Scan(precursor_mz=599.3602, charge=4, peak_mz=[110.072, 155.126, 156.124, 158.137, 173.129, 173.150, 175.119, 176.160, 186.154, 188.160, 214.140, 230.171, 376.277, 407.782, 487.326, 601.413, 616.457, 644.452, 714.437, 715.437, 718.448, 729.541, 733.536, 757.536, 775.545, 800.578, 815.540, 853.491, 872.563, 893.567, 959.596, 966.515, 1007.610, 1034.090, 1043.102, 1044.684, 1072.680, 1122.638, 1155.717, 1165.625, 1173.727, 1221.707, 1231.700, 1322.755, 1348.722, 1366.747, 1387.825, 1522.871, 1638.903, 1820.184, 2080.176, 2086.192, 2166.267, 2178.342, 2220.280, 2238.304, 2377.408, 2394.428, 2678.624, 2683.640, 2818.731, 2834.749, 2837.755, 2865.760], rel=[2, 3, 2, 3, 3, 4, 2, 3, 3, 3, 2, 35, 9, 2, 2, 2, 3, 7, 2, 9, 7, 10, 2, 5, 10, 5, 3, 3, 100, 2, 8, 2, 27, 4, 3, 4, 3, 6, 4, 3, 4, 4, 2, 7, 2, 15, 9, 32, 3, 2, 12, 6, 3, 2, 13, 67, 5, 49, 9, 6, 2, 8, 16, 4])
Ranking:
1. [TMT6plex]-GK[TMT6plex]IN[Deamidated]SITVDNC[Carbamidomethyl]K[TMT6plex]K[TMT6plex] - confident
Modified residues: a TMT 6/10/11-plex tag on the N-terminus, a TMT 6/10/11-plex tag on K2, deamidation on N4, carbamidomethylation on C11, a TMT 6/10/11-plex tag on K12 and a TMT 6/10/11-plex tag on K13; Molecular formula: C93[13C]16H188N22[15N]4O30S; Mass error: -0.3 ppm; Intensity explained: 56%; Backbone bonds with an ion: 11 of 12; Protein: Adenylyl cyclase-associated protein 1 (CAP1, Q01518); Position in protein: 365-377; Species: Homo sapiens; Neutral mass: 2393.412 Da; Residues whose order the peaks leave open: G1-K2
Labelled peaks: 230.171 (tag ion), 376.277 (y1), 616.457 (a2), 644.452 (b2), 729.541 (a3), 733.536 (y2), 757.536 (b3), 872.563 (b4), 893.567 (y3), 959.596 (b5), 1007.610 (y4), 1044.684 (a6), 1072.680 (b6), 1122.638 (y5), 1155.717 (b7-H2O), 1173.727 (b7), 1221.707 (y6), 1322.755 (y7), 1387.825 (b9), 1522.871 (y9), 2394.428 (p)

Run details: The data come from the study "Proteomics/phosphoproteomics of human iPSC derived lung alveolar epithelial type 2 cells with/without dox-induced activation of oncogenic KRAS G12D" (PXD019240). The sample was sourced from Homo sapiens. Recorded for this sample: strain: iPSC line with NKX2-1 GFP and SFTPC tdTomato reporters; material: iPSC-derived alveolar epithelial type 2 cells; genotype: doxycycline-inducible KRAS G12D in AAVS1; extract: whole proteome; tmt mix: doxycycline vs vehicle. The peptides result from digestion with trypsin. Instrument = Q Exactive HF-X. Multiply charged fragments may be listed at their singly charged m/z, since the data were charge-deconvoluted.